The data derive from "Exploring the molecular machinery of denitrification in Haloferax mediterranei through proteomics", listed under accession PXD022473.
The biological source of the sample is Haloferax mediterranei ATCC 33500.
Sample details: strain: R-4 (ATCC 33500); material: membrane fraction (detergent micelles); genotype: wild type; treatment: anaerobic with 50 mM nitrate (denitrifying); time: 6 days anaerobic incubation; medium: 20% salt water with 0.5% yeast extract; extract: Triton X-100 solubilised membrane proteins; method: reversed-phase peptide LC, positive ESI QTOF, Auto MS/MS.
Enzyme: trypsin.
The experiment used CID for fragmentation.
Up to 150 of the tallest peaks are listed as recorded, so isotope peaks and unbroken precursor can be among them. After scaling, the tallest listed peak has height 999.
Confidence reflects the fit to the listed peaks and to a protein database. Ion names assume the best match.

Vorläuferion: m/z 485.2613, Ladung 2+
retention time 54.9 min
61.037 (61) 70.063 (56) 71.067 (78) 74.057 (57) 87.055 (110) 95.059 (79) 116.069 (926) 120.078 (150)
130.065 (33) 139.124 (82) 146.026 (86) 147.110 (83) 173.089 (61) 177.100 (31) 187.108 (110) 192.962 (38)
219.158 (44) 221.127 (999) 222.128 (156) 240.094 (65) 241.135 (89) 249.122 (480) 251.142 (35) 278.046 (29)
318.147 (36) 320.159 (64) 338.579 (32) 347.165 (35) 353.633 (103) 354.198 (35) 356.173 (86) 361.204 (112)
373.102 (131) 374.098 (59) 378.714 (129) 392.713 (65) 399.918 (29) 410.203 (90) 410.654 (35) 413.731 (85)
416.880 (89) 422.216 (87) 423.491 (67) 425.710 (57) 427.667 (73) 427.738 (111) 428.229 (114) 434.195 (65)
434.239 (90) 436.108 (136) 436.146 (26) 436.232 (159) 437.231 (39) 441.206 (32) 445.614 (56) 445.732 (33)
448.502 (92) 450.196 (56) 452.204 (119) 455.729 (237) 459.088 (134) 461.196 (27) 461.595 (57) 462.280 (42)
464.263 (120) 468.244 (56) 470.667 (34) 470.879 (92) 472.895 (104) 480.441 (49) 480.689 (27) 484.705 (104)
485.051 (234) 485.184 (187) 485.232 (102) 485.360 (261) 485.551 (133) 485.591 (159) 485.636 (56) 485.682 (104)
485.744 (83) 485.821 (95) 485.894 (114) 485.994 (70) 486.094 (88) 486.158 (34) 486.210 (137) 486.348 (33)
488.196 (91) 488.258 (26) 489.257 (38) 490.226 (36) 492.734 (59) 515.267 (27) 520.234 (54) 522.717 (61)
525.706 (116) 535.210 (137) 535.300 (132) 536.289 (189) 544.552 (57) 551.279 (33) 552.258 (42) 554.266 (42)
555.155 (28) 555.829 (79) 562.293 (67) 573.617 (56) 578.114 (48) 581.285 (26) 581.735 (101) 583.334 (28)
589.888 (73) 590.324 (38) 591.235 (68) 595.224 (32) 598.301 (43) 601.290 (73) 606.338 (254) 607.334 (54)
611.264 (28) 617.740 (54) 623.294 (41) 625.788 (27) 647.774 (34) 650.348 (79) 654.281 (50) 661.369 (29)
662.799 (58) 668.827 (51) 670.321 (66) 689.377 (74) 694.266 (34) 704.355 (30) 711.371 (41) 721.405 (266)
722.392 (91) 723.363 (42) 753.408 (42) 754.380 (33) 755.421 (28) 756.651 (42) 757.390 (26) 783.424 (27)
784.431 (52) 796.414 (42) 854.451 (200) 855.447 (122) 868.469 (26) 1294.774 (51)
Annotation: 116.069 (y1), 187.108 (y2), 721.405 (y7), 361.204 (y7^2+), 868.469 (y8), 249.122 (b2), 320.159 (b3), 670.321 (b6), 783.424 (b7), 854.451 (b8), 427.738 (b8^2+), 515.267 (b5-H2O), 221.127 (a2), 755.421 (a7), 422.216 (internal AVNH), 436.232 (internal NHLA), 464.263 (internal VNHL), 70.063 (Imm-P), 87.055 (Imm-N), 120.078 (Imm-F), 222.128 (a2 isotope), 437.231 (internal NHLA isotope), 855.447 (b8 isotope)
Best candidate: TFAVNHLAP (good, 90%)
Modified residues: none
Formula: C45H68N12O12
Precursor mass error: +0.1 ppm
Matched intensity: 33%
Neutral mass: 968.508 Da
Cleavage: one end was not made by the enzyme
Order taken from the database: V4-H6